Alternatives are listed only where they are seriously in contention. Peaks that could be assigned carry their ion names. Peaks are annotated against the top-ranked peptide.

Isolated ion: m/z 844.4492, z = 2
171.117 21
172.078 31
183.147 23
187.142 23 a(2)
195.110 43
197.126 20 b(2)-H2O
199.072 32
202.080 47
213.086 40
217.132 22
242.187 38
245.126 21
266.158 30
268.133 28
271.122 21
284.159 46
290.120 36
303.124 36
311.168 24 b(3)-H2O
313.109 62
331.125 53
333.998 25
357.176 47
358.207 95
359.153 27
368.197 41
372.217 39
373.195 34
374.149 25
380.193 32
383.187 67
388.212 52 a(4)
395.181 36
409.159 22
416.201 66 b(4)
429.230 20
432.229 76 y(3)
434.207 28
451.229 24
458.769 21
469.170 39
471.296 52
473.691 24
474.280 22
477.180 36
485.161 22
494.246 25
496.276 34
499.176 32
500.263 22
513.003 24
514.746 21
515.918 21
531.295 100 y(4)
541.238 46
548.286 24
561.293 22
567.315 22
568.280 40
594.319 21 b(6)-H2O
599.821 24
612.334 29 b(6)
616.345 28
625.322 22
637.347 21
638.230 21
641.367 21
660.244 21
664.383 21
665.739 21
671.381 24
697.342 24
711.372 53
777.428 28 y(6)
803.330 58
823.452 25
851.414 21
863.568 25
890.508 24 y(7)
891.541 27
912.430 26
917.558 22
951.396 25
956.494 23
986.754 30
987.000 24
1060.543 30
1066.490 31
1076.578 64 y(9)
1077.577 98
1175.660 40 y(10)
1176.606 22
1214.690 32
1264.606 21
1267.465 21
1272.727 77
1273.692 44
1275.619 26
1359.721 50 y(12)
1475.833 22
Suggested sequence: ITNSPVADLFVVWAR
Match probability: 90%
Other possibilities: none found
Modifications: none
Chemical formula: C79H122N20O21
Share of listed intensity explained: 18%
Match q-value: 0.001
Protein match: Glutaryl-CoA dehydrogenase, mitochondrial (Gcdh, A6IY64)
Protein positions: 222-236
Measured neutral mass: 1686.884 Da
Termini: one end was not made by the enzyme
Order taken from the database: I1-N3, A7-D8, F10-V11, W13-R15

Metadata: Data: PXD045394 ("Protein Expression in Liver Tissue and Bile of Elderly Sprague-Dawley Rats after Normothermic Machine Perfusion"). The origin of the sample is Rattus norvegicus. The sample: strain: Sprague-Dawley; material: liver tissue. The digestion used trypsin. The peptides were measured on impact II.